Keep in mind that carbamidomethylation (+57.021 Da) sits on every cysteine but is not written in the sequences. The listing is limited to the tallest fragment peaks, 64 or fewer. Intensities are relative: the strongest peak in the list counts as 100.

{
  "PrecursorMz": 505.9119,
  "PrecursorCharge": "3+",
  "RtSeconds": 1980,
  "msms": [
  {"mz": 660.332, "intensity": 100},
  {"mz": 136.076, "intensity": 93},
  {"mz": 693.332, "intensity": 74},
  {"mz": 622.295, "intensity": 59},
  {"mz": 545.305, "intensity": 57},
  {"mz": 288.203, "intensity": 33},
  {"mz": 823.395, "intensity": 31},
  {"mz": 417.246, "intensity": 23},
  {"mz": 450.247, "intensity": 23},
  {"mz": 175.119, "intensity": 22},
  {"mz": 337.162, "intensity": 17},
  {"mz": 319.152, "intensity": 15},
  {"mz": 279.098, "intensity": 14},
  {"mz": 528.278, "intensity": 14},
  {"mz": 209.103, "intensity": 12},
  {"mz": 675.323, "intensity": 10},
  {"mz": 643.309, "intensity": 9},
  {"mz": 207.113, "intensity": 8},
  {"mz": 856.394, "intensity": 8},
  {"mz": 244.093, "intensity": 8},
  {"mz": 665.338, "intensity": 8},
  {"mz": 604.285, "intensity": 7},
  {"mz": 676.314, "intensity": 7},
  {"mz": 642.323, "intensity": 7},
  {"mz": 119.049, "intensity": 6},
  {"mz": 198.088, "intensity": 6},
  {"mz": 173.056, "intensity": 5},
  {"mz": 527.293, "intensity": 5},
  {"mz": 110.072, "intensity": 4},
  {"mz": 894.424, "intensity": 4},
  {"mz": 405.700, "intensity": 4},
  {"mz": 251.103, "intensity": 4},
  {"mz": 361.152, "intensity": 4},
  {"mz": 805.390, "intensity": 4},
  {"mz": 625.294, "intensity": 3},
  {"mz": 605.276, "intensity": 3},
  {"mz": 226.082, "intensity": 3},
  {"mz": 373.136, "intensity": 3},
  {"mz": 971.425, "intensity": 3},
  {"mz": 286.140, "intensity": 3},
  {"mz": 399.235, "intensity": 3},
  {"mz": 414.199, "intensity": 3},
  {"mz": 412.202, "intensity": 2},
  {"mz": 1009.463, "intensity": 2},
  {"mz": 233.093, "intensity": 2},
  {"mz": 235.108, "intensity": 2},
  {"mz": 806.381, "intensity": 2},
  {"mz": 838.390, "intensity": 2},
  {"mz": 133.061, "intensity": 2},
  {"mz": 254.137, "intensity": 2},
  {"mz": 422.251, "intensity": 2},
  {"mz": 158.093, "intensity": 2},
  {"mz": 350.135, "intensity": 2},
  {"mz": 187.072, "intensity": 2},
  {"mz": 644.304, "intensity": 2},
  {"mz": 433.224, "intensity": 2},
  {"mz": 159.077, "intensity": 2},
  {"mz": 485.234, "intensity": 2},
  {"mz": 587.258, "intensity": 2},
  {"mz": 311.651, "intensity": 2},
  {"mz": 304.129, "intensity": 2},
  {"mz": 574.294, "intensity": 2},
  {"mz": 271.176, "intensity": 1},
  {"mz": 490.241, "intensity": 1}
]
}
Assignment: HAQLGDAYDQEIR
Estimated confidence: 99%
Molecular formula: C64H98N20O23 | Precursor error: +1.6 ppm | Share of listed intensity explained: 93% | Backbone bonds with an ion: 11 of 12 | From protein: Neurofilament medium polypeptide (NEFM, P07197) | Residues whose order the peaks leave open: H1-A2
Matched peaks:
110.072 → imm(H)
136.076 → imm(Y)
158.093 → y1-NH3
159.077 → internal DA-CO
173.056 → internal GD
175.119 → y1
187.072 → internal DA
207.113 → internal AY-CO
209.103 → b2
235.108 → internal AY
244.093 → internal DQ
251.103 → internal YD-CO
254.137 → b5++
271.176 → y2-NH3
279.098 → internal YD
286.140 → internal LGD
288.203 → y2
311.651 → b6++
319.152 → b3-H2O
337.162 → b3
350.135 → internal DAY
373.136 → internal DQE
399.235 → y3-H2O
412.202 → y6++
414.199 → internal QLGD
417.246 → y3
422.251 → a4
433.224 → b4-NH3
450.247 → b4
490.241 → b5-NH3
527.293 → y4-H2O
528.278 → y4-NH3
545.305 → y4
604.285 → b6-H2O
622.295 → b6
642.323 → y5-H2O
643.309 → y5-NH3
660.332 → y5
665.338 → a7
675.323 → b7-H2O
693.332 → b7
805.390 → y6-H2O
823.395 → y6
838.390 → b8-H2O
856.394 → b8
894.424 → y7
971.425 → b9
1009.463 → y8

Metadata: Sampled organism(s): Homo sapiens. Acquired with HCD fragmentation.